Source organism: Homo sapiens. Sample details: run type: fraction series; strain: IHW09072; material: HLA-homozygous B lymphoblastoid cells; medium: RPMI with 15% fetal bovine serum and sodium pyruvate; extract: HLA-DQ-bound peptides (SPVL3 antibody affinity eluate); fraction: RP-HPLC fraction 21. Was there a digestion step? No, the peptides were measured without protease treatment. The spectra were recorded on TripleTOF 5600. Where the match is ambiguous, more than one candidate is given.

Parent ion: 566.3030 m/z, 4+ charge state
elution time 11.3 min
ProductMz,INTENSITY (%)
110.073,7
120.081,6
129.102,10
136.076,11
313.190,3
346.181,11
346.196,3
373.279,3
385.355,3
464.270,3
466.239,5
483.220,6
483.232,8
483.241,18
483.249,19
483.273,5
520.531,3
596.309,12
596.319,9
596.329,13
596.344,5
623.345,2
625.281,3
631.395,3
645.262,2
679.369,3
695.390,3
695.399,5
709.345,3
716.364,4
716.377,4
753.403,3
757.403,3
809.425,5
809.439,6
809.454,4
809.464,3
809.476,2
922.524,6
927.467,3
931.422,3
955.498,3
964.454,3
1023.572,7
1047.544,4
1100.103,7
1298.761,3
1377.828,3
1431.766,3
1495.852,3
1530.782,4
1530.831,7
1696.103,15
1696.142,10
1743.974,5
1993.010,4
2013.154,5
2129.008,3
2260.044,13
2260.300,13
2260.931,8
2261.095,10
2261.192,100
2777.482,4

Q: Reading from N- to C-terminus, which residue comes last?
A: G (glycine).

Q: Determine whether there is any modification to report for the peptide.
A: Yes: oxidation on M5.

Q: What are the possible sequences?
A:
1. SPHRM(ox)PLEFKTLNVLHNRG (confidence 0.99)

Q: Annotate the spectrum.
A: 346.181 y3+ | 483.241 y4+ | 596.329 y5+ | 695.399 y6+ | 809.439 y7+ | 922.524 y8+ | 1023.572 y9+ | 625.281 b5+ | 964.454 b8+ | 1047.544 b9-CH4SO+ | 110.073 Imm-H | 120.081 Imm-F

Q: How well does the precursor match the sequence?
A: -1.0 ppm, based on a calculated m/z of 566.3036.

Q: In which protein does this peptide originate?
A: CMP-N-acetylneuraminate-poly-alpha-2,8-sialyltransferase (ST8SIA4, Q92187), residues 329 to 347.